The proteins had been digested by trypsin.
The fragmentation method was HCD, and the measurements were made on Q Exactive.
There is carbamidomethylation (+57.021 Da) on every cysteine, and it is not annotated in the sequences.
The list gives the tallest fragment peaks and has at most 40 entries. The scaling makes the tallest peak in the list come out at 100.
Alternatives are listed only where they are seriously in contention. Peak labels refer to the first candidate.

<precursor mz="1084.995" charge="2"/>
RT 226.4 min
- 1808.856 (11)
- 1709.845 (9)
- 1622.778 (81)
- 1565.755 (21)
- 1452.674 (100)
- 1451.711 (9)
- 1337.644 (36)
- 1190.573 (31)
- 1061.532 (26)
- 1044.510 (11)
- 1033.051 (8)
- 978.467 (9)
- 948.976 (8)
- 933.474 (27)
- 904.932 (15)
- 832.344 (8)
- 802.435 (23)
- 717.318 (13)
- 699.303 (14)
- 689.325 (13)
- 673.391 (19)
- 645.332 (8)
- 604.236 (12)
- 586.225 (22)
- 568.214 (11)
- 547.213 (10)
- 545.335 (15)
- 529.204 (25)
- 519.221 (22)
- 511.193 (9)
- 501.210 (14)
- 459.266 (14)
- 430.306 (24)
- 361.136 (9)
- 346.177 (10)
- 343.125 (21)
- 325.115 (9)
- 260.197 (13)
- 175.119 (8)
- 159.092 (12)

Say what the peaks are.
  260.20 y2
  430.31 y4
  545.34 y5
  673.39 y6
  802.44 y7
  933.47 y8
  1061.53 y9
  1190.57 y10
  1337.64 y11
  1452.67 y12
  1565.76 y13
  1622.78 y14
  1808.86 y15
  904.93 y15^2
  361.14 b4
  547.21 b5
  604.24 b6
  717.32 b7
  832.34 b8
  1044.51 y9-NH3
  343.13 b4-H2O
  529.20 b5-H2O
  586.23 b6-H2O
  519.22 a5
  689.33 a7
  159.09 imm(W)

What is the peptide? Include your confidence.
N(deam)GTSWGIDFEQMEQDGLLK (0.98)

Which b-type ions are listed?
b4, b5, b6, b7 and b8.